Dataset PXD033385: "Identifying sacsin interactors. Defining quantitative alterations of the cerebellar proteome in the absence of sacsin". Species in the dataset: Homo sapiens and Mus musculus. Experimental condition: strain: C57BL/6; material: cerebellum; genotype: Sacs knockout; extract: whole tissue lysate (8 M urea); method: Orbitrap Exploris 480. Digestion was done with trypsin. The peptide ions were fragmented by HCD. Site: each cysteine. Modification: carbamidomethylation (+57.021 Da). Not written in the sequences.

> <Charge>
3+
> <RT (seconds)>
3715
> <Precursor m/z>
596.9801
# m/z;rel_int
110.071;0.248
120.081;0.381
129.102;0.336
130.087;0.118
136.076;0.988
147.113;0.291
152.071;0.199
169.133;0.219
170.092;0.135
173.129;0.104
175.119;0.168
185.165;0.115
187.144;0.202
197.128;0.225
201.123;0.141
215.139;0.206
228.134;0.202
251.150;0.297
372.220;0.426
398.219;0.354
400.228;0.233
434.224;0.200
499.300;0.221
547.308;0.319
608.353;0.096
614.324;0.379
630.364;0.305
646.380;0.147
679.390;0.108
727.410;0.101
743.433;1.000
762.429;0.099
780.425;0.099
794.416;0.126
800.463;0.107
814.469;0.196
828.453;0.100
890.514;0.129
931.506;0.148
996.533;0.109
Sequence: VQYTLPDGSTLDVGPAR [90%]
Molecular formula: C78H125N21O27
Error: +7.3 ppm
Observed mass: 1787.918 Da
Assignments:
136.076,imm Y
175.119,y1
228.134,b2
400.228,y4
499.300,y5
614.324,y6
727.410,y7
828.453,y8